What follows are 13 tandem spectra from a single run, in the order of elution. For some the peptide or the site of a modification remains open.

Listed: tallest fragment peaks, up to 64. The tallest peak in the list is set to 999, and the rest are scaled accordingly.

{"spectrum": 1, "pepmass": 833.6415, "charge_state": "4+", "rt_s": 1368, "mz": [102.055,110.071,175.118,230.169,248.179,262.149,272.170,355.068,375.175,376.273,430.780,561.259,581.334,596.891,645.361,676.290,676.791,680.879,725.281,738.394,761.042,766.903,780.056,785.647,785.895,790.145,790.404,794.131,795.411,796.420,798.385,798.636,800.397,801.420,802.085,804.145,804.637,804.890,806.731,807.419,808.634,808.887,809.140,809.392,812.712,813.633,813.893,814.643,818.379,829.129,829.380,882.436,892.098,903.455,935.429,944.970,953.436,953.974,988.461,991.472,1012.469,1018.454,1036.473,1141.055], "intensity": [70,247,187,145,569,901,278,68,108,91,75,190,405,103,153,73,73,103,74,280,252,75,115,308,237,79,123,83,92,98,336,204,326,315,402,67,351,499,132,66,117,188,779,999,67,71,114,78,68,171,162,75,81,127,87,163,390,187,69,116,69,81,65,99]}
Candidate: [TMT6plex]-K[TMT6plex]VSSWDQADGGSETPGHT[Phospho]PGHTPSN[Deamidated]SR
How sure: 90%
Also possible: -
Explained peaks:
* 175.118 = y1 +R
* 262.149 = y2 +S
* 561.259 = y5 +PSN[Deamidated]
* 953.436 = y9
* 430.780 = b4++
* 581.334 = b6++ +WD
* 645.361 = b7++ +Q
* 680.879 = b8++ +A
* 738.394 = b9++ +D
* 766.903 = b10++ +G
* 795.411 = b11++ +G
* 903.455 = b13++ +SE
* 953.974 = b14++ +T
* 935.429 = y9-H2O
* 1036.473 = y10-H3PO4
* 944.970 = b14-H2O++
* 1141.055 = b18-H3PO4++
* 809.140 = prec-H3PO4++++
* 829.129 = prec-H2O++++
* 829.380 = prec-NH3++++
* 102.055 = imm E
* 110.071 = imm H
* 230.169 = cleaved tag
* 809.392 = prec-H3PO4++++ 13C

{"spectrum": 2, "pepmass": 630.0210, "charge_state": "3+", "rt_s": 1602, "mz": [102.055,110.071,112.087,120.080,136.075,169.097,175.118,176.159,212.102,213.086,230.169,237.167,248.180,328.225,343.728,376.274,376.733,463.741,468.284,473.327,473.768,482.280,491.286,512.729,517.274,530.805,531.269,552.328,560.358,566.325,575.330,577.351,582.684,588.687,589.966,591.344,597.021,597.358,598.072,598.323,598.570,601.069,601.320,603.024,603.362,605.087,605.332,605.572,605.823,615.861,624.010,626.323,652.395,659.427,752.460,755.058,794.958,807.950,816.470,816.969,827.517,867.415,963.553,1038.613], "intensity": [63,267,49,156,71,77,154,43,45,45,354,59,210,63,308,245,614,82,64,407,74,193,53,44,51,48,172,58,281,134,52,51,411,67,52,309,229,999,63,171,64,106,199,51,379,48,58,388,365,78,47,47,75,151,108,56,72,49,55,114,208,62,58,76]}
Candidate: [TMT6plex]-SRPLS[Phospho]PNPAVSPK[TMT6plex]
How sure: 95%
Also possible: -
Explained peaks:
* 376.274 = y1 +K[TMT6plex]
* 473.327 = y2 +P
* 237.167 = y2++
* 560.358 = y3 +S
* 659.427 = y4 +V
* 827.517 = y6 +PA
* 1038.613 = y8 +PN
* 531.269 = b7++
* 752.460 = b5-H3PO4
* 376.733 = b5-H3PO4++
* 963.553 = b7-H3PO4
* 482.280 = b7-H3PO4++
* 530.805 = b8-H3PO4++
* 566.325 = b9-H3PO4++
* 615.861 = b10-H3PO4++
* 597.358 = prec-H3PO4+++
* 624.010 = prec-H2O+++
* 112.087 = imm R-NH3
* 230.169 = cleaved tag

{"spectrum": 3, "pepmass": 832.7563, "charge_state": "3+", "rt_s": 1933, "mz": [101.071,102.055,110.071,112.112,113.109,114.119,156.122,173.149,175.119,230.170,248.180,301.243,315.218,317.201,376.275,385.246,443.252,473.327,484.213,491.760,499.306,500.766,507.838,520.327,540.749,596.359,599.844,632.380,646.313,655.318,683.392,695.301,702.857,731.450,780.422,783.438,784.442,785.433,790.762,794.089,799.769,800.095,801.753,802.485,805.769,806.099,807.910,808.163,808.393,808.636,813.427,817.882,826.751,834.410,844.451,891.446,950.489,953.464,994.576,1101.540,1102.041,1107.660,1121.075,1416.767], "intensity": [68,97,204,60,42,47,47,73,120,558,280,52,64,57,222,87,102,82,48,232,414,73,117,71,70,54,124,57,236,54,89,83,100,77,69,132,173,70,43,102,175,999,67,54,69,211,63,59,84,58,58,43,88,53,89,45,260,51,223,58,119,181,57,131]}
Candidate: [TMT6plex]-SVT[Phospho]PDRN[Deamidated]GHDLPITSGYK[TMT6plex]
How sure: 90%
Also possible: -
Explained peaks:
* 376.275 = y1 +K[TMT6plex]
* 596.359 = y3 +GY
* 683.392 = y4 +S
* 784.442 = y5 +T
* 994.576 = y7 +PI
* 1107.660 = y8 +L
* 1416.767 = y11 +GHD
* 844.451 = y13++ +RN[Deamidated]
* 950.489 = y15++ +PD
* 317.201 = b1 +[TMT6plex]-S
* 540.749 = b7++
* 695.301 = b10++ +GHD
* 499.306 = b3-H3PO4
* 491.760 = b7-H3PO4++
* 646.313 = b10-H3PO4++
* 702.857 = b11-H3PO4++
* 800.095 = prec-H3PO4+++
* 826.751 = prec-H2O+++
* 484.213 = internal PDRN[Deamidated]
* 110.071 = imm H
* 230.170 = cleaved tag

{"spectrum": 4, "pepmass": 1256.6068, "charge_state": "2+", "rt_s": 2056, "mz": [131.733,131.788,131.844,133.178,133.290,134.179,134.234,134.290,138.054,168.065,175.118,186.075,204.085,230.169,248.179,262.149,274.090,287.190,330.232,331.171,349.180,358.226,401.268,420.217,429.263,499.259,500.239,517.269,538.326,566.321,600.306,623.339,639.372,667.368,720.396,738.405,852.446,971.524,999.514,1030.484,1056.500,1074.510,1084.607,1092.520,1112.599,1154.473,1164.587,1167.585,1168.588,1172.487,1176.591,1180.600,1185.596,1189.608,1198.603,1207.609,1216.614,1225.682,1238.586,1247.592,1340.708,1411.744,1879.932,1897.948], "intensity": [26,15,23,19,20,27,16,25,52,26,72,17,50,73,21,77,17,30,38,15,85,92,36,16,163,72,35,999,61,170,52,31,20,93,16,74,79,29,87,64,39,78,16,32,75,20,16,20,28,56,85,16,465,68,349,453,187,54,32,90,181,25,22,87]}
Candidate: [TMT6plex]-GAAHTANFLLN[Deamidated]ASGGT[Phospho]TTPASSR
How sure: 90%
Also possible: -
Explained peaks:
* 175.118 = y1 +R
* 262.149 = y2 +S
* 349.180 = y3 +S
* 420.217 = y4 +A
* 517.269 = y5 +P
* 1172.487 = y12
* 287.190 = b1 +[TMT6plex]-G
* 358.226 = b2 +A
* 429.263 = b3 +A
* 566.321 = b4 +H
* 667.368 = b5 +T
* 738.405 = b6 +A
* 852.446 = b7 +N
* 999.514 = b8 +F
* 1112.599 = b9 +L
* 1225.682 = b10 +L
* 1340.708 = b11 +N[Deamidated]
* 1411.744 = b12 +A
* 331.171 = y3-H2O
* 499.259 = y5-H2O
* 500.239 = y5-NH3
* 600.306 = y6-H2O
* 1074.510 = y12-H3PO4
* 1154.473 = y12-H2O
* 720.396 = b6-H2O
* 1897.948 = b18-H3PO4
* 330.232 = a2
* 401.268 = a3
* 538.326 = a4
* 639.372 = a5
* 971.524 = a8
* 1084.607 = a9
* 1207.609 = prec-H3PO4++
* 1247.592 = prec-H2O++
* 230.169 = cleaved tag

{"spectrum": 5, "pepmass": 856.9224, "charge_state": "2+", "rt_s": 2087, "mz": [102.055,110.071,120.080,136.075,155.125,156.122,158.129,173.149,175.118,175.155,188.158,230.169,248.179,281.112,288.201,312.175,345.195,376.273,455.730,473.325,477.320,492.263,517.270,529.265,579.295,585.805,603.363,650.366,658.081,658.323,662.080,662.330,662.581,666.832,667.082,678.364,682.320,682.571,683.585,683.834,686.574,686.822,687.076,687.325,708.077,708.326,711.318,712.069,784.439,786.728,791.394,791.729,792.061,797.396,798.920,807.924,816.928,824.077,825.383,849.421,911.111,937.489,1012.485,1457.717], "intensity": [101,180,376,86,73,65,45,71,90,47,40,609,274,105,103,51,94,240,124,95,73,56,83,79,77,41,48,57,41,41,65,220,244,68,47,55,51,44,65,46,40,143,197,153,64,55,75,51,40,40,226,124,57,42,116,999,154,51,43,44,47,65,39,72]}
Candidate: [TMT6plex]-DFSVGNYGS[Phospho]TK[TMT6plex]
How sure: 90%
Also possible: -
Cleavage: one end was not made by the enzyme
Explained peaks:
* 376.273 = y1 +K[TMT6plex]
* 477.320 = y2 +T
* 345.195 = b1 +[TMT6plex]-D
* 492.263 = b2 +F
* 579.295 = b3 +S
* 678.364 = b4 +V
* 849.421 = b6 +GN
* 1012.485 = b7 +Y
* 603.363 = y4-H3PO4
* 937.489 = y7-H3PO4
* 650.366 = a4
* 807.924 = prec-H3PO4++
* 120.080 = imm F
* 136.075 = imm Y
* 230.169 = cleaved tag

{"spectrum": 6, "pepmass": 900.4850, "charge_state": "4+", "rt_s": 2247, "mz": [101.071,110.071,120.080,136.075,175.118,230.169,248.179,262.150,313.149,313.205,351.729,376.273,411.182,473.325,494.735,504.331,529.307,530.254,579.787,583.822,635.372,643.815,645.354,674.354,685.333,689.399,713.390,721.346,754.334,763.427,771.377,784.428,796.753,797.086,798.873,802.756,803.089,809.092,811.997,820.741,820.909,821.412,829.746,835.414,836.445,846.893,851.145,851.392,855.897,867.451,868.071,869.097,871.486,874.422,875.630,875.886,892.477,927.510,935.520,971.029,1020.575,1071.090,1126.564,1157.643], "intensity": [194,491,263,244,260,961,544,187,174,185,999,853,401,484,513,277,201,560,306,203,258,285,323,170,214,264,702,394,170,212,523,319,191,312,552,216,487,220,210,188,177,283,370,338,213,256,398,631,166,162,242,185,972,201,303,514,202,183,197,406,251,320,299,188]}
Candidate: [TMT6plex]-T[Phospho]PTLEHAVQTATVAQPAAATSAASQK[TMT6plex]PAVSR
How sure: 90%
Also possible: -
Explained peaks:
* 175.118 = y1 +R
* 262.150 = y2 +S
* 529.307 = y5 +PAV
* 871.486 = y16++
* 935.520 = y17++ +Q
* 971.029 = y18++ +A
* 1020.575 = y19++ +V
* 1071.090 = y20++ +T
* 411.182 = b1 +[TMT6plex]-T[Phospho]
* 494.735 = b6++
* 530.254 = b7++ +A
* 579.787 = b8++ +V
* 643.815 = b9++ +Q
* 645.354 = b10-H3PO4++
* 685.333 = b10-H2O++
* 721.346 = b11-NH3++
* 771.377 = b12-H2O++
* 820.909 = b13-H2O++
* 1126.564 = b20-NH3++
* 101.071 = imm Q
* 110.071 = imm H
* 230.169 = cleaved tag
* 821.412 = b13-H2O++ 13C

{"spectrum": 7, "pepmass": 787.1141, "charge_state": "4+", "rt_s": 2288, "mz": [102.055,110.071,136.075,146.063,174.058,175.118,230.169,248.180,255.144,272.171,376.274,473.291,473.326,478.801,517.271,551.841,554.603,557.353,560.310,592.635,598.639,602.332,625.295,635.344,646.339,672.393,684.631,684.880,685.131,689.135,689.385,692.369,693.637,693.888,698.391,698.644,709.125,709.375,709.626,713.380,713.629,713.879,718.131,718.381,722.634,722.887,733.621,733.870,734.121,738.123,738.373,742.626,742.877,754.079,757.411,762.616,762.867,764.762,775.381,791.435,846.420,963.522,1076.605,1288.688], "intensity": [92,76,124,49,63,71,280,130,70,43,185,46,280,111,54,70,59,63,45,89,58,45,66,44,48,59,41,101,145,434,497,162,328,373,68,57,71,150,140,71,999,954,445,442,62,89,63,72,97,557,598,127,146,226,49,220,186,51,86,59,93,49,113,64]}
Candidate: [TMT6plex]-LHQIS[Phospho]RRS[Phospho]S[Phospho]S[Phospho]RPDLTAVGYSLPR
How sure: 70%
Also possible: another sequence or form [30%]
Explained peaks:
* 175.118 = y1 +R
* 272.171 = y2 +P
* 635.344 = y5 +YSL
* 692.369 = y6 +G
* 791.435 = y7 +V
* 963.522 = y9 +TA
* 1076.605 = y10 +L
* 1288.688 = y12 +PD
* 722.887 = y13++ +R
* 255.144 = y2-NH3
* 757.411 = y14-H3PO4++
* 551.841 = b7-H3PO4++
* 762.616 = prec-H3PO4++++
* 110.071 = imm H
* 136.075 = imm Y
* 230.169 = cleaved tag
* 762.867 = prec-H3PO4++++ 13C

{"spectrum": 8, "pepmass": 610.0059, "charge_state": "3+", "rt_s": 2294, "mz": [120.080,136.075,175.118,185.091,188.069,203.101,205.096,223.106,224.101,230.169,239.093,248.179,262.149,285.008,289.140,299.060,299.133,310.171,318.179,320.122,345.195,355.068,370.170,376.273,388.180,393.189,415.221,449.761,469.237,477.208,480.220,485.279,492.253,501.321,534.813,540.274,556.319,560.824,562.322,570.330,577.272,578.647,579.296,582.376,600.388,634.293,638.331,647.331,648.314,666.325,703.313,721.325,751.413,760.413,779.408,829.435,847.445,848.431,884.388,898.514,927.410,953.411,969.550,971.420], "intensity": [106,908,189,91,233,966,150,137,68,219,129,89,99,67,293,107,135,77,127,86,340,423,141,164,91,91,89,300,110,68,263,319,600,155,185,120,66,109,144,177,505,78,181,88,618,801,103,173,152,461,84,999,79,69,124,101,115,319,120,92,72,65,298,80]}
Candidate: [TMT6plex]-LASVPSGGAVAVSSAAAPS
How sure: 90%
Also possible: -
Cleavage: one end was not made by the enzyme
Explained peaks:
* 203.101 = y2 +PS
* 501.321 = b3 +[TMT6plex]-LAS
* 600.388 = b4 +V
* 898.514 = b8
* 969.550 = b9 +A
* 185.091 = y2-H2O
* 582.376 = b4-H2O
* 230.169 = cleaved tag

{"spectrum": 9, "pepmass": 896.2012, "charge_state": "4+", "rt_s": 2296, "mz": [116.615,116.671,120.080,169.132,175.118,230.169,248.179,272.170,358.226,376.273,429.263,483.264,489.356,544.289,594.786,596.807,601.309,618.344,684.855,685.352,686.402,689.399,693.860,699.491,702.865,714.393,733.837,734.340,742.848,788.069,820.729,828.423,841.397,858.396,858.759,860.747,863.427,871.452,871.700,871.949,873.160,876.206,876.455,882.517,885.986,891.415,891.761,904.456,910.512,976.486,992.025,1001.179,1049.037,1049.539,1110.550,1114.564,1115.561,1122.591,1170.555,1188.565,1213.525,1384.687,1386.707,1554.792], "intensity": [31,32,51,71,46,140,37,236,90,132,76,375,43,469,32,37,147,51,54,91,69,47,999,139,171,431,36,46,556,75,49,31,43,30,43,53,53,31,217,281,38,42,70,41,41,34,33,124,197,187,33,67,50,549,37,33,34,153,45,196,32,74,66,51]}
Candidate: [TMT6plex]-QAN[Deamidated]GIPVPNGFSK[TMT6plex]PDDPPELNRQS[Phospho]PNPR selected as M+1
How sure: 90%
Also possible: -
Explained peaks:
* 175.118 = y1 +R
* 272.170 = y2 +P
* 483.264 = y4 +PN
* 742.848 = y12++
* 820.729 = y19+++
* 358.226 = b1 +[TMT6plex]-Q
* 429.263 = b2 +A
* 544.289 = b3 +N[Deamidated]
* 601.309 = b4 +G
* 714.393 = b5 +I
* 910.512 = b7 +PV
* 596.807 = y10-H3PO4++
* 1386.707 = y12-H3PO4
* 693.860 = y12-H3PO4++
* 733.837 = y12-H2O++
* 734.340 = y12-NH3++
* 686.402 = a5
* 882.517 = a7
* 871.452 = prec-H3PO4++++
* 120.080 = imm F
* 230.169 = cleaved tag
* 871.700 = prec-H3PO4++++ 13C
* 871.949 = prec-H3PO4++++ 13C2

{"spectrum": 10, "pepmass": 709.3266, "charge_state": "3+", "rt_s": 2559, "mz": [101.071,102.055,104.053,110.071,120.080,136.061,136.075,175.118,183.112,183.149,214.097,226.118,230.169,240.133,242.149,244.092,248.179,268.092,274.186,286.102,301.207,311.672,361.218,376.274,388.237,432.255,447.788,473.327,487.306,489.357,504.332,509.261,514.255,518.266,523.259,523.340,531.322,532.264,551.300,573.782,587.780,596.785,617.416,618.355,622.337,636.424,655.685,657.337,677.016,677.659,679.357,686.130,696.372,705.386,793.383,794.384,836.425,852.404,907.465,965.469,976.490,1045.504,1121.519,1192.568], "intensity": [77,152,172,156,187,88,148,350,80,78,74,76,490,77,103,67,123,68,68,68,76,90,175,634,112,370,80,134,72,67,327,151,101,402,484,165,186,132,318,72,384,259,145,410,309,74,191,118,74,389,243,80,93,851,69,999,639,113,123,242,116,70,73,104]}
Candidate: [TMT6plex]-ASYAGDLSS[Phospho]EMSSVASVR
How sure: 65%
Also possible: [TMT6plex]-ASYAGDLS[Phospho]SEMSSVASVR [35%]
Same sequence; the site is what is uncertain.
Explained peaks (first sequence):
* 175.118 = y1 +R
* 274.186 = y2 +V
* 361.218 = y3 +S
* 432.255 = y4 +A
* 531.322 = y5 +V
* 618.355 = y6 +S
* 705.386 = y7 +S
* 836.425 = y8 +M
* 965.469 = y9 +E
* 301.207 = b1 +[TMT6plex]-A
* 388.237 = b2 +S
* 551.300 = b3 +Y
* 622.337 = b4 +A
* 679.357 = b5 +G
* 794.384 = b6 +D
* 907.465 = b7 +L
* 1121.519 = y11-H3PO4
* 976.490 = b8-H2O
* 1192.568 = b10-H3PO4
* 244.092 = internal AGD
* 102.055 = imm E
* 104.053 = imm M
* 136.075 = imm Y
* 230.169 = cleaved tag

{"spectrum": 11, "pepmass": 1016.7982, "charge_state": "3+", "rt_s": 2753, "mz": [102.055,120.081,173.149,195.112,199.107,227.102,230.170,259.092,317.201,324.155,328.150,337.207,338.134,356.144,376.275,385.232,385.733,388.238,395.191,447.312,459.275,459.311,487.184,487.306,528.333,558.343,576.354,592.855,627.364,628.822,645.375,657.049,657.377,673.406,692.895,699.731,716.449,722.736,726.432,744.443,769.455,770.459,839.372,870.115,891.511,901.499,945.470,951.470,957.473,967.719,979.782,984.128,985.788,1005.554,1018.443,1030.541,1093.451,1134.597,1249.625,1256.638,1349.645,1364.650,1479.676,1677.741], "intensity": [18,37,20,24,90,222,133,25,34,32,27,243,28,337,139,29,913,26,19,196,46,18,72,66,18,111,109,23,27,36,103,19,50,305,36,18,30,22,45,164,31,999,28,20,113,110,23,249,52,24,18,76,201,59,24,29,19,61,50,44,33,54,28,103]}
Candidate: [TMT6plex]-SGLASVFNEDDDS[Phospho]EP[Oxidation]EEMPPEAK[TMT6plex] selected as M+1
How sure: 75%
Also possible: [TMT6plex]-SGLASVFNEDDDS[Phospho]EPEEM[Oxidation]PPEAK[TMT6plex] selected as M+1 [25%]
Same sequence; the site is what is uncertain.
Explained peaks (first sequence):
* 376.275 = y1 +K[TMT6plex]
* 447.312 = y2 +A
* 576.354 = y3 +E
* 673.406 = y4 +P
* 337.207 = y4++
* 770.459 = y5 +P
* 385.733 = y5++
* 901.499 = y6 +M
* 1030.541 = y7 +E
* 317.201 = b1 +[TMT6plex]-S
* 487.306 = b3 +GL
* 558.343 = b4 +A
* 645.375 = b5 +S
* 744.443 = b6 +V
* 891.511 = b7 +F
* 1005.554 = b8 +N
* 1134.597 = b9 +E
* 1249.625 = b10 +D
* 1364.650 = b11 +D
* 1479.676 = b12 +D
* 627.364 = b5-H2O
* 726.432 = b6-H2O
* 1677.741 = b14-H3PO4
* 459.311 = a3
* 716.449 = a6
* 195.112 = internal PP
* 199.107 = internal PE-CO
* 227.102 = internal PE
* 259.092 = internal EE
* 324.155 = internal PPE
* 395.191 = internal PPEA
* 487.184 = internal EEMP
* 102.055 = imm E
* 120.081 = imm F
* 230.170 = cleaved tag

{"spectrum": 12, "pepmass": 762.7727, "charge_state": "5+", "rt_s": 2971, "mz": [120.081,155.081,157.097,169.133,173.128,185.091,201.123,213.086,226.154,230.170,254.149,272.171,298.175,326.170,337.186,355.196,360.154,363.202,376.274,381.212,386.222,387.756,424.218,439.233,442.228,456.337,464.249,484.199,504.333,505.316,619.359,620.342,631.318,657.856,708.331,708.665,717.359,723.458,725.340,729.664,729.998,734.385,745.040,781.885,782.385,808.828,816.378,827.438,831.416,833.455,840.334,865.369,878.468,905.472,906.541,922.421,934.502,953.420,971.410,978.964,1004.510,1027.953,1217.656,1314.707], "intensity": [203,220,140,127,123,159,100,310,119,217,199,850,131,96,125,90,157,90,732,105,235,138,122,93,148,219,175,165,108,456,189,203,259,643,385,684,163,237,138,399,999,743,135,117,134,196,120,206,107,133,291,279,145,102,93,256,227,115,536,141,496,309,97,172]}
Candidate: [TMT6plex]-S[Phospho]SPLART[Phospho]PPC[Carbamidomethyl]C[Carbamidomethyl]LPDIPGVTSPPSVTVNN[Deamidated]EK[TMT6plex]
How sure: 75%
Also possible: [TMT6plex]-S[Phospho]SPLART[Phospho]PPC[Carbamidomethyl]C[Carbamidomethyl]LPDIPGVTSPPSVTVN[Deamidated]NEK[TMT6plex] [15%]
Explained peaks (first sequence):
* 376.274 = y1 +K[TMT6plex]
* 505.316 = y2 +E
* 620.342 = y3 +N[Deamidated]
* 734.385 = y4 +N
* 833.455 = y5 +V
* 934.502 = y6 +T
* 1217.656 = y9 +PSV
* 1314.707 = y10 +P
* 657.856 = y10++
* 878.468 = y15++
* 484.199 = b2 +[TMT6plex]-S[Phospho]S
* 808.828 = b11++
* 865.369 = b12++ +L
* 971.410 = b14++ +PD
* 1027.953 = b15++ +I
* 717.359 = y4-NH3
* 386.222 = b2-H3PO4
* 1004.510 = b7-H3PO4
* 816.378 = b12-H3PO4++
* 922.421 = b14-H3PO4++
* 978.964 = b15-H3PO4++
* 155.081 = internal PG
* 157.097 = internal GV
* 173.128 = internal VT-CO
* 185.091 = internal SP
* 201.123 = internal VT
* 213.086 = internal PD
* 254.149 = internal PGV
* 298.175 = internal SPL
* 326.170 = internal LPD
* 355.196 = internal PGVT
* 381.212 = internal PPSV
* 442.228 = internal PGVTS
* 230.170 = cleaved tag

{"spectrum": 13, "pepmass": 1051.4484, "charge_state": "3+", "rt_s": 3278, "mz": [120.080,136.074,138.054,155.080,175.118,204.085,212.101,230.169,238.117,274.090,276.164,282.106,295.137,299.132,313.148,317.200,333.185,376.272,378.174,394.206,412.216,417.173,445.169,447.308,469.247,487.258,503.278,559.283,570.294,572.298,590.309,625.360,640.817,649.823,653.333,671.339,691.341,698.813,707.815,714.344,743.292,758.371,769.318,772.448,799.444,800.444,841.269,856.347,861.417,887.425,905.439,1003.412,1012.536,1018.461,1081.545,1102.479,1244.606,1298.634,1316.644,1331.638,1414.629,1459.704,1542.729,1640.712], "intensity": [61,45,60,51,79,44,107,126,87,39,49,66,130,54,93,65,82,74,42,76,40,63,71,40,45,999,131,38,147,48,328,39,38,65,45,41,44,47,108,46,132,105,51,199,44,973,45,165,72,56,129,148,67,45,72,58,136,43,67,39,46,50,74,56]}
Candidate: [TMT6plex]-SWSPLPDS[Phospho]YSQT[Phospho]PGGTVFSTT[Phospho]PGGTR
How sure: 80%
Also possible: [TMT6plex]-SWSPLPDSYS[Phospho]QT[Phospho]PGGTVFSTT[Phospho]PGGTR [15%]
Same sequence; the site is what is uncertain.
Explained peaks (first sequence):
* 175.118 = y1 +R
* 276.164 = y2 +T
* 333.185 = y3 +G
* 487.258 = y5 +PG
* 769.318 = y7 +TT[Phospho]
* 856.347 = y8 +S
* 1003.412 = y9 +F
* 1102.479 = y10 +V
* 1414.629 = y14
* 707.815 = y14++
* 317.200 = b1 +[TMT6plex]-S
* 503.278 = b2 +W
* 590.309 = b3 +S
* 800.444 = b5 +PL
* 469.247 = y5-H2O
* 570.294 = y6-H3PO4
* 671.339 = y7-H3PO4
* 758.371 = y8-H3PO4
* 905.439 = y9-H3PO4
* 1316.644 = y14-H3PO4
* 698.813 = y14-H2O++
* 572.298 = b3-H2O
* 1081.545 = b8-H3PO4
* 1244.606 = b9-H3PO4
* 1331.638 = b10-H3PO4
* 1459.704 = b11-H3PO4
* 1640.712 = b12-H3PO4
* 772.448 = a5
* 155.080 = internal PG
* 212.101 = internal PGG
* 313.148 = internal PGGT
* 412.216 = internal PGGTV
* 559.283 = internal PGGTVF
* 120.080 = imm F
* 136.074 = imm Y
* 230.169 = cleaved tag

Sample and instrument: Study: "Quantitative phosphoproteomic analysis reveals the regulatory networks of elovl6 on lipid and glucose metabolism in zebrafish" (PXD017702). The specimen is from Danio rerio. The sample: material: liver; extract: IMAC phosphopeptide enrichment; tmt mix: wild type and elovl6 knockout livers. The peptides result from digestion with trypsin. Recorded with HCD fragmentation (instrument: Q Exactive Plus).